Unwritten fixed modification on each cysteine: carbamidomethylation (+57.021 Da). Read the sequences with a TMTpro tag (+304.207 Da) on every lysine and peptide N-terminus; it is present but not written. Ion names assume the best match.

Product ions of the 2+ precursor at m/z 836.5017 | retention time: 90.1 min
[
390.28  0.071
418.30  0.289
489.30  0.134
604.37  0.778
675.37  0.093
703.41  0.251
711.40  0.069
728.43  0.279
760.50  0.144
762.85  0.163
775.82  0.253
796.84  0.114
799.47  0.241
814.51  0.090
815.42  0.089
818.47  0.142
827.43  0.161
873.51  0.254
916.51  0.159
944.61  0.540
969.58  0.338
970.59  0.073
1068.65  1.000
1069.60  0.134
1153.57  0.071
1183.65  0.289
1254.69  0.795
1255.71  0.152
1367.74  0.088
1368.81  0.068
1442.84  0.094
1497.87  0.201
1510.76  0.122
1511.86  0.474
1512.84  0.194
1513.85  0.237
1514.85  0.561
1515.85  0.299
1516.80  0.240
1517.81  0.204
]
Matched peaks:
390.28 a1
418.30 b1
489.30 b2
604.37 b3
675.37 a4
703.41 b4
711.40 y6-NH3
728.43 y6
760.50 b5
799.47 y7
827.43 parent-H2O++
873.51 b6
944.61 b7
969.58 y9
970.59 y9 M+1
1068.65 y10
1069.60 y10 M+1
1183.65 y11
1254.69 y12
1368.81 b11
1497.87 b12
Hits:
- LADVGLAPTLLER 99%
Modifications: only the fixed ones | Chemical formula: C69[13C]7H131N17[15N]2O22 | Calculated monoisotopic mass: 1670.9892 Da | Share of listed intensity explained: 62% | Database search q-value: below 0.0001 | Source protein: Peptidase (KY5_6824, A0A291QJU0) | Residues: 57-69 | Measured neutral mass: 1670.989 Da

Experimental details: Species: Streptomyces formicae. The sample: material: whole-cell biomass; medium: SFM agar; time: 5 days growth. Digestion of the proteins employed trypsin. Acquisition: CID on Orbitrap Eclipse. Fragment m/z values are accurate only to about 0.5.